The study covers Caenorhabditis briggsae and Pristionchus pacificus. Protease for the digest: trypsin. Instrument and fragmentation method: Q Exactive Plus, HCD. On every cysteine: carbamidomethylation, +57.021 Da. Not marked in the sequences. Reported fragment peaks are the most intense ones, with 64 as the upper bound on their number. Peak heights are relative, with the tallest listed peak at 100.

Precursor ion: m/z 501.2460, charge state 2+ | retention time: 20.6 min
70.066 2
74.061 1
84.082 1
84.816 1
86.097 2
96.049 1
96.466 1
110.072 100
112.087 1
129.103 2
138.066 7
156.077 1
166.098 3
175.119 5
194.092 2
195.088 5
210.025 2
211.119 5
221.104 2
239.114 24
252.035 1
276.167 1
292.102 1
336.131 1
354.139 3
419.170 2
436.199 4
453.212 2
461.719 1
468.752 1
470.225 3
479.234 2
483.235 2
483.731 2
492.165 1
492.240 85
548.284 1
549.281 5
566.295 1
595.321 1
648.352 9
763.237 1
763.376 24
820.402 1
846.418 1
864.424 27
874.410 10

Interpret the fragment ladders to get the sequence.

Precursor m/z 501.2460, charge 2+, neutral mass 1000.477 Da.

The y ladder begins at 19.018 (water plus a proton) and is read from the C-terminus:
y1 175.119: +156.101 = R
y2 276.167: +101.048 = T
y3 436.199: +160.032 = C(+57.02)
y4 549.281: +113.082 = L/I
y5 648.352: +99.071 = V
y6 763.376: +115.024 = D
y7 864.424: +101.048 = T
Subtracting the last y ion from MH+: 137.06 = H

b ladder from the N-terminus, baseline proton = 1.007:
b2 239.114: +238.107 = a gap, perhaps H + T
b3 354.139: +115.025 = D
b4 453.212: +99.073 = V
b5 566.295: +113.083 = L/I
MH+ minus water minus the last b ion: 417.18 = a gap that this step does not resolve

The peptide in the match is HTDVICTR, at 1000.476 Da by calculation. Caveat: nothing in these steps tells L from I.

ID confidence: near certain
Fragment annotation: immonium T = 74.061, immonium L/I = 86.097, immonium H = 110.072, immonium R-NH3 = 112.087, y_1 = 175.119, a_2 = 211.119, b_2-H2O = 221.104, b_2 = 239.114, y_2 = 276.167, b_3-H2O = 336.131, b_3 = 354.139, y_3-NH3 = 419.170, y_3 = 436.199, b_4 = 453.212, precursor-H2O(2+) = 492.240, b_5-H2O = 548.284, y_4 = 549.281, b_5 = 566.295, y_5 = 648.352, y_6 = 763.376, y_7-H2O = 846.418, y_7 = 864.424